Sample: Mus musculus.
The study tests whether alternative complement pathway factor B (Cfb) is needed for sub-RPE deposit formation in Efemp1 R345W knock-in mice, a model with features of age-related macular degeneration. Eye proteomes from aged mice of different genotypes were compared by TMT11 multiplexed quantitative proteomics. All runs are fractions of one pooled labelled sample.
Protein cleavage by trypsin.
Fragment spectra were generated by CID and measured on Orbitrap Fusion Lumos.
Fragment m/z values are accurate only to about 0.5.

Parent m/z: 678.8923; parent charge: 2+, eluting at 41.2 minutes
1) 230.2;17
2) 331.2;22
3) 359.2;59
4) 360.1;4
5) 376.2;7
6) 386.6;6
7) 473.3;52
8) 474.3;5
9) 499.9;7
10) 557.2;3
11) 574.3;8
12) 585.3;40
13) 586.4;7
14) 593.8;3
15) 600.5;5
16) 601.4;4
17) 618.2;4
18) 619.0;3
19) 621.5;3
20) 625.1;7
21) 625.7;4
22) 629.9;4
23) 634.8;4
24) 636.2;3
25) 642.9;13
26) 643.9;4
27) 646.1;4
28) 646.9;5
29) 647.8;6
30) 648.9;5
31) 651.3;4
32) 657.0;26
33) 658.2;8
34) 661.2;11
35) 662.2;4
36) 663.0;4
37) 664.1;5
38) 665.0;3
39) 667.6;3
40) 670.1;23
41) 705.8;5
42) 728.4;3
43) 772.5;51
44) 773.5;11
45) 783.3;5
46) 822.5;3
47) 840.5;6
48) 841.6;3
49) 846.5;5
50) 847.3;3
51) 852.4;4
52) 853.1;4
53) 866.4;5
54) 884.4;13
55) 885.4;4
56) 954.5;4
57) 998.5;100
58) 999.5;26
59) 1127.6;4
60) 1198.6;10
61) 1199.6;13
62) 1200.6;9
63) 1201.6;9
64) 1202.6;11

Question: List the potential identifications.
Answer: (tmt)-EPEPTTPK(tmt)
Probability correct: 98%

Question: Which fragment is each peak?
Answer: 331.2 is a1 | 359.2 is b1 | 360.1 is b1 13C | 376.2 is y1 | 473.3 is y2 | 474.3 is y2 13C | 499.9 is y7++ | 574.3 is y3 | 585.3 is b3 | 586.4 is b3 13C | 670.1 is prec-H2O++ | 772.5 is y5 | 773.5 is y5 13C | 783.3 is b5 | 866.4 is b6-H2O | 884.4 is b6 | 885.4 is b6 13C | 998.5 is y7 | 999.5 is y7 13C